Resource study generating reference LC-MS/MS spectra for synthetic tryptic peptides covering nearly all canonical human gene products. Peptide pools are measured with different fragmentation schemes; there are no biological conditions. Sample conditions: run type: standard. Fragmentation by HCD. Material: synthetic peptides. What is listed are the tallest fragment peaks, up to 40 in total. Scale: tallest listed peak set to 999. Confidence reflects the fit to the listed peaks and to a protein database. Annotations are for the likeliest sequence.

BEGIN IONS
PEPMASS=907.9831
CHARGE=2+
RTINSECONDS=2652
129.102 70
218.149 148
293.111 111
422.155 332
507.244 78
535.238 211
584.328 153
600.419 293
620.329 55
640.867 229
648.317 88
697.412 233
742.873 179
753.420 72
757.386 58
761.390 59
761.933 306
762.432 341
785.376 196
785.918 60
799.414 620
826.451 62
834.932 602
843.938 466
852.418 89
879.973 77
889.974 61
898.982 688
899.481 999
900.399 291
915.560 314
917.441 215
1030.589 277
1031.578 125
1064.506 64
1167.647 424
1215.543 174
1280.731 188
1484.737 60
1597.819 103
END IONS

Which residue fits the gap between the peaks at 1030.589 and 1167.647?
With a residue mass of 137.059, histidine (H) matches the gap of 137.058.

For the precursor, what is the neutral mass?
From (m/z − 1.00728) × 2 we get 1813.952 Da.

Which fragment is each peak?
m/z 129.10: y1-H2O
m/z 218.15: y2
m/z 293.11: b2
m/z 422.16: b3
m/z 507.24: a4
m/z 535.24: b4
m/z 584.33: y10++
m/z 600.42: y5
m/z 620.33: a5
m/z 640.87: y11++
m/z 648.32: b5
m/z 697.41: y12++
m/z 742.87: b12++
m/z 753.42: y13-NH3++
m/z 757.39: a6
m/z 761.93: y13++
m/z 762.43: y13++ isotope
m/z 785.38: b6
m/z 799.41: b13++
m/z 826.45: y14++
m/z 834.93: b14++
m/z 898.98: precursor-H2O++
m/z 899.48: precursor-NH3++
m/z 900.40: b7
m/z 915.56: y8
m/z 1030.59: y9
m/z 1167.65: y10
m/z 1215.54: b10
m/z 1280.73: y11
m/z 1484.74: b12
m/z 1597.82: b13

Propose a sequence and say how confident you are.
YEEILHDSLDRLLAK
Match confidence: 0.99

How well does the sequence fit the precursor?
The calculated m/z equals 907.9860; accordingly, the error equals -3.2 ppm.